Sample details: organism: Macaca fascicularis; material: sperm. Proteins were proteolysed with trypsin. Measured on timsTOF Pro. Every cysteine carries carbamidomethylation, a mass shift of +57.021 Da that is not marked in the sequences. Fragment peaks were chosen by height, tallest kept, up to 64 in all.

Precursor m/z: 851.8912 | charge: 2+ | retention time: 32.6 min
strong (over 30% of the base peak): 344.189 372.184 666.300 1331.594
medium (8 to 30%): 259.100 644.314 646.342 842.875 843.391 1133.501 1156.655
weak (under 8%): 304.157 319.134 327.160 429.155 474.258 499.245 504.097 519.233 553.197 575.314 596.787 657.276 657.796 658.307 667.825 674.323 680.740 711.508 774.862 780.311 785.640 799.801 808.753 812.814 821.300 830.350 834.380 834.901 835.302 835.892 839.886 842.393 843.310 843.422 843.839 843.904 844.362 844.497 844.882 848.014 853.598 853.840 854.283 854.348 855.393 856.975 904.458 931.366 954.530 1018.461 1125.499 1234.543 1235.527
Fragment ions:
304.157: y2+ +ER
474.258: y4+ +GL
575.314: y5+ +T
646.342: y6+ +A
1018.461: y9+ +DEQ
1133.501: y10+ +D
1234.543: y11+ +T
1331.594: y12+ +P
666.300: y12++
259.100: b4+
372.184: b5+ +I
657.796: y12-NH3++
344.189: a5+
842.875: p-H2O++
843.391: p-NH3++
429.155: int(PTDD)
Leading candidate: SGGGIPTDDEQATGLER
Conf.: very strong
Modified residues: none | Formula: C68H111N21O30 | Precursor error: -7.5 ppm | Matched intensity: 64%